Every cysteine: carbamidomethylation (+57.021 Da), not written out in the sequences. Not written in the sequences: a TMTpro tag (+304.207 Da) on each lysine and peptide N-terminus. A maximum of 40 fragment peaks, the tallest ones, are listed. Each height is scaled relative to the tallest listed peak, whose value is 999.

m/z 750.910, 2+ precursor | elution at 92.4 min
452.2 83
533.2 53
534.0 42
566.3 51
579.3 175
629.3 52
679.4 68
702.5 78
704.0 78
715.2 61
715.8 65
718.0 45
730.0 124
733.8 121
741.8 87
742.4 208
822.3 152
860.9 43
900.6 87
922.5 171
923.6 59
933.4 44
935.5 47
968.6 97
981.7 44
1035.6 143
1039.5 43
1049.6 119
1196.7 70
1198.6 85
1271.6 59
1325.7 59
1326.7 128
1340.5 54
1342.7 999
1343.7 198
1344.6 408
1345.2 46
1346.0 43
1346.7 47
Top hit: FNLNELYQR [99%]
PTMs: only the fixed ones; Formula: C62[13C]7H106N16[15N]2O19; Intensity explained: 30%; Bond coverage: 7 of 8; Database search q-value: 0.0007; Peptide ends: one end was not made by the enzyme
Ions assigned: y4 at 579.3, y6 +NE at 822.3, y7 +L at 935.5, y8 +N at 1049.6, b1 +F at 452.2, b2 +N at 566.3, b3 +L at 679.4, b5 +NE at 922.5, b6 +L at 1035.6, b7 +Y at 1198.6, b8 +Q at 1326.7, prec-H2O²⁺ at 741.8, b5 M+1 at 923.6

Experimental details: The sample is from Mus musculus. Recorded for this sample: material: retina; mixed conditions: nine mouse strains at 4, 12 and 18 months, both sexes, plus pooled carrier channel. Digest: trypsin. Recorded with CID fragmentation (instrument: Orbitrap Eclipse). Fragment m/z values are accurate only to about 0.5.